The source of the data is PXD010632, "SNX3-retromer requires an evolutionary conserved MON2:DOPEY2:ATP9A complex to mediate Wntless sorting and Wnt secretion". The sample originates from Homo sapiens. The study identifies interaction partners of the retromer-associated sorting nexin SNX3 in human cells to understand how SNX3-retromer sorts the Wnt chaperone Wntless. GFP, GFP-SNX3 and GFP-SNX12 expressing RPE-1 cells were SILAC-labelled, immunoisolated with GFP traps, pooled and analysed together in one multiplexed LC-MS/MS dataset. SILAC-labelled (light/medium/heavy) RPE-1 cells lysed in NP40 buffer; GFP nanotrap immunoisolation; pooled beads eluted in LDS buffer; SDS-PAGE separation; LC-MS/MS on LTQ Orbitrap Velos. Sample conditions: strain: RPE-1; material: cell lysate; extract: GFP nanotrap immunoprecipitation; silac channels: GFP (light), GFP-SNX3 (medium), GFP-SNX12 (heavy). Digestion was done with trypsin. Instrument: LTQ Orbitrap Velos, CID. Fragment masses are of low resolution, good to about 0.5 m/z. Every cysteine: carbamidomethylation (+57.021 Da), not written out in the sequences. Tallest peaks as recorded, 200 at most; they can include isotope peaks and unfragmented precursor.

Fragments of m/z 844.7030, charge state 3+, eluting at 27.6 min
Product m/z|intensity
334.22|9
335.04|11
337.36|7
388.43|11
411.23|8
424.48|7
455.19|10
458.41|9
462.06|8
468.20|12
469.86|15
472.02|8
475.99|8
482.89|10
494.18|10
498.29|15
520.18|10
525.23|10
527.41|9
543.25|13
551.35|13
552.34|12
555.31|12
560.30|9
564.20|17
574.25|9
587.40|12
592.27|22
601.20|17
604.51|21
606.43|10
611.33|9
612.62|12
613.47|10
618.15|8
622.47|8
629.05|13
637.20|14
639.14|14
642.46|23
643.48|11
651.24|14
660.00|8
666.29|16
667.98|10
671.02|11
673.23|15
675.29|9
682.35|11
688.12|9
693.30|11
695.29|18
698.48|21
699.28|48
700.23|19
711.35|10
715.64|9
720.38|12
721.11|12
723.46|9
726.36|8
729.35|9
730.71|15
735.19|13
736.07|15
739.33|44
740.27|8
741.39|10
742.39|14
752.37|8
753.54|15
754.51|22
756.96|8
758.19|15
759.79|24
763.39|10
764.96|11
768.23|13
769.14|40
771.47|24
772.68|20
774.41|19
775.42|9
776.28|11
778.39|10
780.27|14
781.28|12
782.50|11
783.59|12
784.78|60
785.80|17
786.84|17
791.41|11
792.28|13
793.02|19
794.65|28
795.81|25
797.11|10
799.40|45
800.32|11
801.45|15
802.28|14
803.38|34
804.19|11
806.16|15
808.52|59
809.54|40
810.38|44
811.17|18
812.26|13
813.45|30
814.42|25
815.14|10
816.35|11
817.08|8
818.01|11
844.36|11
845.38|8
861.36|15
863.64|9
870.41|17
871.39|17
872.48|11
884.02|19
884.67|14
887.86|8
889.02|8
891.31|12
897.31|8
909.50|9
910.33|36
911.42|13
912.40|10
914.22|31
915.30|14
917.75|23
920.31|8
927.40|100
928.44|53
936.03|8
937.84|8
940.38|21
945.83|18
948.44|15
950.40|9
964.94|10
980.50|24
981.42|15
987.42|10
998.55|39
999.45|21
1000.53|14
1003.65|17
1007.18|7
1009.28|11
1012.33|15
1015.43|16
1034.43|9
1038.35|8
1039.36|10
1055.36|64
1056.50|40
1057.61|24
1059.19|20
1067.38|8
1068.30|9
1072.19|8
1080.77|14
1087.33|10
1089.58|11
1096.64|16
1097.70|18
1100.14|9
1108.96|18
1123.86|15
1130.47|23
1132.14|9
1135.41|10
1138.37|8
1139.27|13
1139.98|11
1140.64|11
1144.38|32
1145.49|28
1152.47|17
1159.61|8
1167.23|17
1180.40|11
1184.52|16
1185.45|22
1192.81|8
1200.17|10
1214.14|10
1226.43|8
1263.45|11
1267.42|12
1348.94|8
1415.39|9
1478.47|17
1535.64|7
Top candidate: SSR[+10.0083]PSSSQSTEGM[+15.9949]EGAGGNGSSNVHV (prob. 0.99)
PTMs: a heavy SILAC label on R3 and oxidation on M13; Elemental formula: C90[13C]6H156N30[15N]4O44S; Calculated monoisotopic mass: 2531.0818 Da; Explained intensity: 22%; Bond coverage: 14 of 25; Source protein: Polycystin-2 (PKD2, Q13563); Protein positions: 943-968
Identified fragments: 468.20: y4, 525.23: b5, 555.31: y5, 699.28: y7 or b7, 739.33: b14^2, 803.38: b16^2, 813.45: y8, 870.41: y9, 897.31: b9-NH3, 914.22: b9, 915.30: b9+i, 927.40: y10, 928.44: y10+i, 945.83: b20^2, 998.55: y11, 999.45: y11+i, 1015.43: b10, 1055.36: y12, 1056.50: y12+i, 1096.64: y23^2, 1144.38: b11, 1145.49: b11+i, 1184.52: y13